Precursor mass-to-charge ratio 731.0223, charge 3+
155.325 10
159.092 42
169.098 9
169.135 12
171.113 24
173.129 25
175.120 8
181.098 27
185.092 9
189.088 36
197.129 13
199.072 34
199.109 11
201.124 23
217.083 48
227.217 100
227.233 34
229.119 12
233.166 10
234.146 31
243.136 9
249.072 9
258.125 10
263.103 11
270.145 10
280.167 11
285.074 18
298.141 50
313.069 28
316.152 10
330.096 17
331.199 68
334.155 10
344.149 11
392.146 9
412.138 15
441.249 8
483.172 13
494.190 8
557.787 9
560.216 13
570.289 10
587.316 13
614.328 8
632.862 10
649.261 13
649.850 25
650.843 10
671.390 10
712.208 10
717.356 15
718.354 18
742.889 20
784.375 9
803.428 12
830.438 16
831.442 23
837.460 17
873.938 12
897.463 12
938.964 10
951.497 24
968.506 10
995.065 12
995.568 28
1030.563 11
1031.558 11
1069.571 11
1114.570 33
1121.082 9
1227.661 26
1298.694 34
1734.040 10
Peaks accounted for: y2 = 234.146; y3 = 331.199; y5 = 587.316; y7 = 837.460; y8 = 951.497; y9 = 1114.570; y9 2+ = 557.787; y10 = 1227.661; y10 2+ = 614.328; y11 = 1298.694; y11 2+ = 649.850; y12 2+ = 742.889; y14 2+ = 873.938; b2 = 217.083; b3 = 316.152; b5 = 560.216; y4-H2O = 441.249; y5-NH3 = 570.289; b2-H2O = 199.072; b3-H2O = 298.141; a2 = 189.088; int. TV-CO = 173.129; int. PS = 185.092; int. TV = 201.124; int. VE = 229.119; int. WA = 258.125; int. DF = 263.103; int. FW = 334.155; int. VED = 344.149; int. EDF = 392.146; imm W = 159.092
Candidate peptides:
#1 DTVEDFWALYNHIQQPSK (0.99)
Mods: none
Elemental formula: C100H143N25O31
Calculated mass: 2190.0382 Da
Share of listed intensity explained: 51%
Bond coverage: 13 of 17
Specificity: one end was not made by the enzyme
Order not shown by the fragments: D1-T2, H12-I13, S17-K18

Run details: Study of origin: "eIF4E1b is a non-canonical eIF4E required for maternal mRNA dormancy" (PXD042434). Taxon: Danio rerio. The digest was prepared with trypsin. The fragmentation method was HCD.